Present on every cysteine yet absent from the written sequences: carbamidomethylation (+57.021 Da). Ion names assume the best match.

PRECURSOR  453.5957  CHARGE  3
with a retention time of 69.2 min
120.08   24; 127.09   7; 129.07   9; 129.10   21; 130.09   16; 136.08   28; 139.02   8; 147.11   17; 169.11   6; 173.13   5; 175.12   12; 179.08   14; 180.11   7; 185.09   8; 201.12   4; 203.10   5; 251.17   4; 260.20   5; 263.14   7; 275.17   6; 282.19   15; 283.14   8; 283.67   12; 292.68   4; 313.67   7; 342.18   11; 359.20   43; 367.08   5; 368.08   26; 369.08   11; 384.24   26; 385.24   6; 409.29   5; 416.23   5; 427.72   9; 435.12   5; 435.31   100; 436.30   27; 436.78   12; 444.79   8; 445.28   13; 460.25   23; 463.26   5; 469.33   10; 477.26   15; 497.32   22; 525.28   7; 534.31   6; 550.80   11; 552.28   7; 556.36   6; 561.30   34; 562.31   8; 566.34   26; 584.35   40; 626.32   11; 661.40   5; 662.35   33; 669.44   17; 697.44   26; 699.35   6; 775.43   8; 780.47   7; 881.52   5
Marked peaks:
* 127.09 = b2-NH3++
* 175.12 = y1
* 180.11 = y3++
* 283.67 = b5-H2O++
* 292.68 = b5++
* 342.18 = y3-NH3
* 359.20 = y3
* 384.24 = b3
* 460.25 = y4
* 469.33 = a4
* 497.32 = b4
* 556.36 = a5
* 561.30 = y5
* 566.34 = b5-H2O
* 584.35 = b5
* 662.35 = y6
* 669.44 = a6
* 697.44 = b6
* 775.43 = y7
* 780.47 = b7-H2O
* 881.52 = b8-H2O
Sequence: RINLSLTTTPSR
Reliability: 0.99
Formula: C57H103N19O19
Monoisotopic mass: 1357.7678 Da
Backbone bonds with an ion: 8 of 11
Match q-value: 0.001

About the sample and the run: Sample details: organism: Nicotiana benthamiana. For digestion, trypsin was used. Run on Orbitrap Exploris 480, fragmented with HCD.